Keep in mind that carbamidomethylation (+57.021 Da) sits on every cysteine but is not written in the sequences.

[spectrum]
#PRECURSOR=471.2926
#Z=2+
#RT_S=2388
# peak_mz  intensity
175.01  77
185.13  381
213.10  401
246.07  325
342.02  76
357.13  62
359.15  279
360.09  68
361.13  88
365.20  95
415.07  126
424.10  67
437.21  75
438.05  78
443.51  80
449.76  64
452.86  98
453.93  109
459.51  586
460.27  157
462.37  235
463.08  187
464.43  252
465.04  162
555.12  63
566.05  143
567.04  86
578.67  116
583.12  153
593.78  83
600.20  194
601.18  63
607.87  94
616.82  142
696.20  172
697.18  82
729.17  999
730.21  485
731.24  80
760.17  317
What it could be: {"IVEQLLAR": "high, 98%"}
Modified residues: none
Elemental formula: C42H76N12O12
Monoisotopic mass: 940.5706 Da
Precursor mass error: +0.1 ppm
Explained intensity: 57%
Bonds covered: 5 of 7
Neutral mass: 940.571 Da
Annotation:
  175.01 y1
  246.07 y2
  359.15 y3
  600.20 y5
  729.17 y6
  365.20 y6^2
  213.10 b2
  583.12 b5
  696.20 b6
  566.05 b5-NH3
  185.13 a2
  555.12 a5
  462.37 parent-H2O^2
  360.09 y3 iso1
  601.18 y5 iso1
  697.18 b6 iso1
  730.21 y6 iso1

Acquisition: Peptides were produced with trypsin as the protease. Fragmentation by CID. Expect fragment mass errors of up to 0.5 m/z.